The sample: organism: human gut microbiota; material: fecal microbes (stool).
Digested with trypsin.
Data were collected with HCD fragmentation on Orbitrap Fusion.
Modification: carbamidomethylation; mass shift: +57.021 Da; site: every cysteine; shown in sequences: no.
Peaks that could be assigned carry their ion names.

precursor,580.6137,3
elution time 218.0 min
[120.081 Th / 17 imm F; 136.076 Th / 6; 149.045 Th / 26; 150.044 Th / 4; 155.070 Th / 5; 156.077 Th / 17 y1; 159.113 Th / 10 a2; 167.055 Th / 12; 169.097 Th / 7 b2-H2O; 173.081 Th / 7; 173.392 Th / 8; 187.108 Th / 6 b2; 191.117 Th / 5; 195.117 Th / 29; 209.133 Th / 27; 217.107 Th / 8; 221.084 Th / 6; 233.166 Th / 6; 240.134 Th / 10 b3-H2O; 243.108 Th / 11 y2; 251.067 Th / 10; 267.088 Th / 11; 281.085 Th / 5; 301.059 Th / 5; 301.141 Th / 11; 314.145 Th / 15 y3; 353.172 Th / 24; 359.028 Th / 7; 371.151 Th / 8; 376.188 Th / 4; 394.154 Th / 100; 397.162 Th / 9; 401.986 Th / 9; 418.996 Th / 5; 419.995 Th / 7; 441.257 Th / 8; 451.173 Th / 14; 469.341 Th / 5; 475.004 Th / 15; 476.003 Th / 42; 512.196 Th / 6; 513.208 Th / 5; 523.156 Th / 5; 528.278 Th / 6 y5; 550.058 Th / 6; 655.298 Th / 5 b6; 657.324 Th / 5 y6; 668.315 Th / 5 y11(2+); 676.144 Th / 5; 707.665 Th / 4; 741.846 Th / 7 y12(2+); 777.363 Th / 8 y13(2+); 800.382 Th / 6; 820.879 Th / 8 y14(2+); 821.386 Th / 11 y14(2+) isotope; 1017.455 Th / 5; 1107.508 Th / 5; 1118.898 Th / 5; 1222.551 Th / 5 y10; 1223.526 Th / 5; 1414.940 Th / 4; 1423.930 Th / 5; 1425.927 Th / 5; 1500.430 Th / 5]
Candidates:
1. VSAFIDWIEETIASH + a sodium ion in place of a proton (+21.982 Da) (site open) (highly likely)
Precursor neutral mass: 1738.819 Da